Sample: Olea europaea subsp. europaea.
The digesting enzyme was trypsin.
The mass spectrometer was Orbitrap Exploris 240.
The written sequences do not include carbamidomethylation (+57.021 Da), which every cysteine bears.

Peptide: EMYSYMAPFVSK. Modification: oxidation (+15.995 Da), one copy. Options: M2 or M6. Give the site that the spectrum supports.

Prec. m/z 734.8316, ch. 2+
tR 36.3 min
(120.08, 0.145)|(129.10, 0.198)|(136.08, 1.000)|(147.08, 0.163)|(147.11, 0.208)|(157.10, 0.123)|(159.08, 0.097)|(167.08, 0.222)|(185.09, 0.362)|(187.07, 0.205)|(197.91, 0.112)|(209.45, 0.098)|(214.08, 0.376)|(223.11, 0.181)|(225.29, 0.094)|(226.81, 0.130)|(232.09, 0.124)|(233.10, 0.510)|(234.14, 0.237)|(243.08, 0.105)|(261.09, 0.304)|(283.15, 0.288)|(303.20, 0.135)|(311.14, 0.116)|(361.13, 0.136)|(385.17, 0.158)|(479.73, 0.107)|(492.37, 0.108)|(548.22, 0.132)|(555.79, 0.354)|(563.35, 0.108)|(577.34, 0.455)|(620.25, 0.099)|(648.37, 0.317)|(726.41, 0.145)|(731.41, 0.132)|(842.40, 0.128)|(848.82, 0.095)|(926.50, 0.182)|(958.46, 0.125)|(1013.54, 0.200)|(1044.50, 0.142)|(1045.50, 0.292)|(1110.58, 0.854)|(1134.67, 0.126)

M6 fits b2 at 261.09, y8 at 958.46 and y9 at 1045.50; the alternative, M2, fails to. M6 is the modified position, so the peptide reads EMYSYM[Oxidation]APFVSK.

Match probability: 0.99
Ions assigned: 147.11 (y1); 234.14 (y2); 577.34 (y5); 648.37 (y6); 958.46 (y8); 479.73 (y8^2); 1045.50 (y9); 261.09 (b2); 129.10 (y1-H2O); 731.41 (y7-CH4SO); 243.08 (b2-H2O); 233.10 (a2); 120.08 (immonium F); 136.08 (immonium Y)